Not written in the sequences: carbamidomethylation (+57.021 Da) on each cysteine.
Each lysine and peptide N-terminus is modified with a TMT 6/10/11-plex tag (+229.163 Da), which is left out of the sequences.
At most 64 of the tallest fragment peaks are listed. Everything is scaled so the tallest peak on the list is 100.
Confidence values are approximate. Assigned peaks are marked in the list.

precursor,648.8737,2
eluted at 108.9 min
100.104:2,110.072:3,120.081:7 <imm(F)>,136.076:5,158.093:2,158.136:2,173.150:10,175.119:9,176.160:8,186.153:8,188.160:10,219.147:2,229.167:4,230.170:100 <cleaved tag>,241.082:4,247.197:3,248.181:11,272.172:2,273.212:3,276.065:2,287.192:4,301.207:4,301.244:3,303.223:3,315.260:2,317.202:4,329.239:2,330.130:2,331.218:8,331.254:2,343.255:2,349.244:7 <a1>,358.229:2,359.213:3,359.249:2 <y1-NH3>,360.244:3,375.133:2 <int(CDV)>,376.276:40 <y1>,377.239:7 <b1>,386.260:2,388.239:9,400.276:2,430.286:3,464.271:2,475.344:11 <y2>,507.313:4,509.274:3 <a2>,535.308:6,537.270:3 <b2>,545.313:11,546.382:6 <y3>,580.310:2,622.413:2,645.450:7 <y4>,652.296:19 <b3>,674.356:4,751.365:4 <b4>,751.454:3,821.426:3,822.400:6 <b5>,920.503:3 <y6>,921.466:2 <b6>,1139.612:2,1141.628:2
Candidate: FCDVAVK
P(correct): 99%
Modifications: only the fixed ones | Explained intensity: 55% | Bond coverage: 6 of 6 | Observed mass: 1295.733 Da | Order not fixed by the main ion series: none

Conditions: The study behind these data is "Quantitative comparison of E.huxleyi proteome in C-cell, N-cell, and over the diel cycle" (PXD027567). Material from Emiliania huxleyi was analysed. Protein digestion was performed with trypsin. Spectra were recorded on Q Exactive HF using HCD fragmentation.